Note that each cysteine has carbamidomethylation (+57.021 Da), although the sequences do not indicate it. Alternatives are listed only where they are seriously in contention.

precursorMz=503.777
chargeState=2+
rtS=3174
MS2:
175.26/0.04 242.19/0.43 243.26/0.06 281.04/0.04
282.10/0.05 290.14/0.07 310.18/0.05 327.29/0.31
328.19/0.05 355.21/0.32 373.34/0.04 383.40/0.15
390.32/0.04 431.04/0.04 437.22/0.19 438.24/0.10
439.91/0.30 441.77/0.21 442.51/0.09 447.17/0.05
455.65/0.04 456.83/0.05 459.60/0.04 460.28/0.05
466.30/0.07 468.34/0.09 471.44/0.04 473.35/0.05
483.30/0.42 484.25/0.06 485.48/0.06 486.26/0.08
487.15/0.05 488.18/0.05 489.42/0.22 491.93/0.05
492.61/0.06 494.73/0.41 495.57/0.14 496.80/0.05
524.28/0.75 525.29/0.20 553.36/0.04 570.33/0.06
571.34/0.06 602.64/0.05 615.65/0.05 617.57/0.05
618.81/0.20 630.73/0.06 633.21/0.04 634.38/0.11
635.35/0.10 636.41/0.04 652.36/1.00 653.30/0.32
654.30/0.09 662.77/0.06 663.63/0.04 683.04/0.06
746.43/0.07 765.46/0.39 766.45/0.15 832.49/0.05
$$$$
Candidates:
  AGLLQSFDR | very strong, 99%
Molecular formula: C44H71N13O14
Monoisotopic mass: 1005.5243 Da
Bonds covered: 8 of 8
Neutral mass: 1005.539 Da
Order not shown by the fragments: none
Explained peaks:
175.26: y1
290.14: y2
437.22: y3
524.28: y4
652.36: y5
765.46: y6
383.40: y6(2+)
439.91: y7(2+)
468.34: y8(2+)
242.19: b3
355.21: b4
483.30: b5
570.33: b6
832.49: b8
634.38: y5-18
466.30: b5-17
553.36: b6-17
494.73: precursor-18(2+)
484.25: b5+i
525.29: y4+i
653.30: y5+i
766.45: y6+i

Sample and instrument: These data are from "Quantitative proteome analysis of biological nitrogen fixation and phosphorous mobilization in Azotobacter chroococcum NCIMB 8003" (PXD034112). Experimental condition: organism: Azotobacter chroococcum; strain: NCIMB 8003; material: cells. Digested with trypsin. The instrument in this experiment was Orbitrap Fusion; ions were fragmented by CID. The fragment scans are low resolution (about ±0.5 m/z).